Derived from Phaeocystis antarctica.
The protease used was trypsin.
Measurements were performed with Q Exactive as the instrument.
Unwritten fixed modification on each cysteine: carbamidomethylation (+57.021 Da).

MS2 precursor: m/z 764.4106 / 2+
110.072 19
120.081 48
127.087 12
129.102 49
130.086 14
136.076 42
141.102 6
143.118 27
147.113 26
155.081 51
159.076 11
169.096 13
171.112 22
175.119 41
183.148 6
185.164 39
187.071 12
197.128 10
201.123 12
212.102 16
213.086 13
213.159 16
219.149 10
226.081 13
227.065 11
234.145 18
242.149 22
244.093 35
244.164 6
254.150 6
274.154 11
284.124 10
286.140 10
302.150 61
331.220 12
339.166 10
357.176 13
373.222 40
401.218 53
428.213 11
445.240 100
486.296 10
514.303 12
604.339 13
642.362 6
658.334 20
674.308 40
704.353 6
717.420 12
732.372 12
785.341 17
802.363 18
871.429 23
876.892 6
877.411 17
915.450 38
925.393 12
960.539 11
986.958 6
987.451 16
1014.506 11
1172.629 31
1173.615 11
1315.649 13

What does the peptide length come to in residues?
Residue count: 15.

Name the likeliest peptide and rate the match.
* VIPGFVIQGGDPNSK [99%]

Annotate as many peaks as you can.
120.081	imm(F)
129.102	y1-H2O
130.086	y1-NH3
147.113	y1
185.164	a2
213.159	b2
234.145	y2
302.150	int. PGF
401.218	int. PGFV
428.213	y4-NH3
445.240	y4
514.303	b5
642.362	int. PGFVIQ
658.334	y13^2+
674.308	y7
785.341	y8-NH3
802.363	y8
915.450	y9
1014.506	y10
1315.649	y13

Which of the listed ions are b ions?
b2 and b5.

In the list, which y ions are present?
y1, y2, y4, y7, y8, y9, y10 and y13.